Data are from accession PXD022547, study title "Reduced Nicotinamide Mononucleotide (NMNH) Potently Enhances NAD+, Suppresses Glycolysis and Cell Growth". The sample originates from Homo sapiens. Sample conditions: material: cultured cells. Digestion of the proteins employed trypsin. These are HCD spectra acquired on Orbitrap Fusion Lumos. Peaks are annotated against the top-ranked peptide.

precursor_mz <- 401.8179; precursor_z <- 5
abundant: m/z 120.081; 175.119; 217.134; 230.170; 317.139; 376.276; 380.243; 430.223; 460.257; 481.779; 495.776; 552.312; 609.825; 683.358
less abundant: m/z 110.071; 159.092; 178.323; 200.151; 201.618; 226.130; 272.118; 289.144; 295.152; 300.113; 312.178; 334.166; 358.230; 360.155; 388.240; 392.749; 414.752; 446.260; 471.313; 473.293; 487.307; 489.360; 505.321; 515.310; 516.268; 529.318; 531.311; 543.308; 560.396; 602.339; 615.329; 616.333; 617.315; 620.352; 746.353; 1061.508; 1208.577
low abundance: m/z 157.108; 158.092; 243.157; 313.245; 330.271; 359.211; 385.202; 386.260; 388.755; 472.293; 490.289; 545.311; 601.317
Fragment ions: y1 (175.119), y2 (312.178), y4 (516.268), y5 (617.315), y6 (746.353), y7++ (552.312), y8++ (609.825), y9++ (683.358), b2 (317.139), b3 (430.223), b4 (543.308), y1-H2O (157.108), y1-NH3 (158.092), y2-NH3 (295.152), y8-NH3++ (601.317), b2-NH3 (300.113), a2 (289.144), a4 (515.310), int PFD (360.155), int DK[TMT6plex]E (602.339), H immonium (110.071), F immonium (120.081), intact tag (230.170)
ID: RC[Carbamidomethyl]ILPFDK[TMT6plex]ETGFHR - high
Mods: carbamidomethylation on C2 and a TMT 6/10/11-plex tag on K8
Precursor mass error: -1.8 ppm
Explained intensity: 49%
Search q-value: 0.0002
Protein match: SRA stem-loop-interacting RNA-binding protein, mitochondrial (SLIRP, Q9GZT3)
Position in protein: 47-60
Protein's organism: Homo sapiens